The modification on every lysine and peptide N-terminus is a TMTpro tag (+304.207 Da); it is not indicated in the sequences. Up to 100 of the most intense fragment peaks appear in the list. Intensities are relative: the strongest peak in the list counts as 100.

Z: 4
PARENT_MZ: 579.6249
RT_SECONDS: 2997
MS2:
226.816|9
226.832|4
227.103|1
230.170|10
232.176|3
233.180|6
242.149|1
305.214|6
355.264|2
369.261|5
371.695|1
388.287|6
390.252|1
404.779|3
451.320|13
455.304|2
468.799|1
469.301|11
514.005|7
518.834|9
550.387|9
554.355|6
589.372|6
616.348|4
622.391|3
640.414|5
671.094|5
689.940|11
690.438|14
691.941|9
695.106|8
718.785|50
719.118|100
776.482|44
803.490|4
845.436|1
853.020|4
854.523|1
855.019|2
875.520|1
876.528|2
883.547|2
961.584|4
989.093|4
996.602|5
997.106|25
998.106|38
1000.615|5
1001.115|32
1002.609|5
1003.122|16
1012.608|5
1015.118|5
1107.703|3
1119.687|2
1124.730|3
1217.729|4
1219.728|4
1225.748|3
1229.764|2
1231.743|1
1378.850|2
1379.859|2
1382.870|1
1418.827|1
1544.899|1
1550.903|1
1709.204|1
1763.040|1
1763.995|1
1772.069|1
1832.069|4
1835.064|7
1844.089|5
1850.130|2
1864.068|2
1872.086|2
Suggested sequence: KAEVAKPEVK
Conf.: 0.99
PTMs: only the fixed ones
Calculated mass: 2314.4730 Da
Error: -1.1 ppm
Share of listed intensity explained: 26%
Bonds covered: 8 of 9
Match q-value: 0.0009
Protein: Putative disulphide-isomerase (Bd1341, Q6MNB8)
Protein positions: 117-126
Taxon: Bdellovibrio bacteriovorus
Observed mass: 2314.470 Da
Ions assigned: tag ion 305.214; b1++ 369.261; b2++ 404.779; y1+ 451.320; b3++ 469.301; b6+++ 514.005; b4++ 518.834; y2+ 550.387; b5++ 554.355; b8+++ 589.372; b9+++ 622.391; y6++ 640.414; y7++ 689.940; y7++ isotope 690.438; y4+ 776.482; b8++ 883.547; b5+ 1107.703

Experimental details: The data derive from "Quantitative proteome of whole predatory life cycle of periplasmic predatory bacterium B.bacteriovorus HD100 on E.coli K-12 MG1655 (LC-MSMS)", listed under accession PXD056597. The sample material stems from Bdellovibrio bacteriovorus HD100. Recorded for this sample: strain: HD100 and K-12 MG1655; material: cell pellet; genotype: wild type; medium: Ca/HEPES buffer. The digest was prepared with trypsin. Acquisition instrument: Orbitrap Fusion Lumos.